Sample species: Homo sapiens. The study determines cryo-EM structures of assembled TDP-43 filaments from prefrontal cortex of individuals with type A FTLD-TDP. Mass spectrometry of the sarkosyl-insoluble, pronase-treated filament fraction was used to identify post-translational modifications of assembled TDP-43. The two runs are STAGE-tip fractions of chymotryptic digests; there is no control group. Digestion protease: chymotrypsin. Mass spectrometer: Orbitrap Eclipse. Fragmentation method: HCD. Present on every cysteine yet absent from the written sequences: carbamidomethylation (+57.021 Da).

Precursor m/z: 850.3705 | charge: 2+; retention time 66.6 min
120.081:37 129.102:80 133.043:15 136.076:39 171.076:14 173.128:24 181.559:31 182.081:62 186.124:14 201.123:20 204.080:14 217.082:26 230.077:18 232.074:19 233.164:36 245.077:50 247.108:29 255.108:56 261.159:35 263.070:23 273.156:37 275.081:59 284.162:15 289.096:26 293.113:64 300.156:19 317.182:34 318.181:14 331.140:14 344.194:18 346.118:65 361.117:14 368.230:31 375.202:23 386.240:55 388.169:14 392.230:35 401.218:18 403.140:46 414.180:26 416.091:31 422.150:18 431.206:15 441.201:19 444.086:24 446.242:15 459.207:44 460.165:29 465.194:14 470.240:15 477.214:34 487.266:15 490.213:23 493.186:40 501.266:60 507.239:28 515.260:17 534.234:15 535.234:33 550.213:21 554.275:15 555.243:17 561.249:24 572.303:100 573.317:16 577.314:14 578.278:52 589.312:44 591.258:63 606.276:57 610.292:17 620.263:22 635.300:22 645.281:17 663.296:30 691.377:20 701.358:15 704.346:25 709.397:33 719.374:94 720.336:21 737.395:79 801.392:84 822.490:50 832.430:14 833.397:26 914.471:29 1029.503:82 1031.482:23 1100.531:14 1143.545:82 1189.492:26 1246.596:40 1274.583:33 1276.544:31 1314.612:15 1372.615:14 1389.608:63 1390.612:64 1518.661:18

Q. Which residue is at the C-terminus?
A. Y, that is, tyrosine.

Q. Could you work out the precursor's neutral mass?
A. From (m/z − 1.00728) × 2 we get 1698.726 Da.

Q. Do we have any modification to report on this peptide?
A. Nope.

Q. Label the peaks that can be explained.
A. y1 (182.081), b2 (201.123), b5 (589.312), b7 (801.392), b8 (914.471), b9 (1029.503), b9(2+) (515.260), b10 (1143.545), b11 (1274.583), b12 (1389.608), b13 (1518.661), y2-H2O (293.113), b3-H2O (284.162), a2 (173.128), a11 (1246.596), int(DNM) (361.117), int(PDIDN) (555.243), imm. Y (136.076), b12 iso1 (1390.612)

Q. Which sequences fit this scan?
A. ISTMRPDIDNMDEY
Confidence in the match: very high, 99%

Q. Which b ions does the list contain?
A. b2, b5, b7, b8, b9, b10, b11, b12 and b13.

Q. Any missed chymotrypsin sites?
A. Missed cleavages: none.

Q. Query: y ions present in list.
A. y1.

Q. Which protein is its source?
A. Splicing factor 3B subunit 1 (SF3B1, O75533), residues 610 to 623.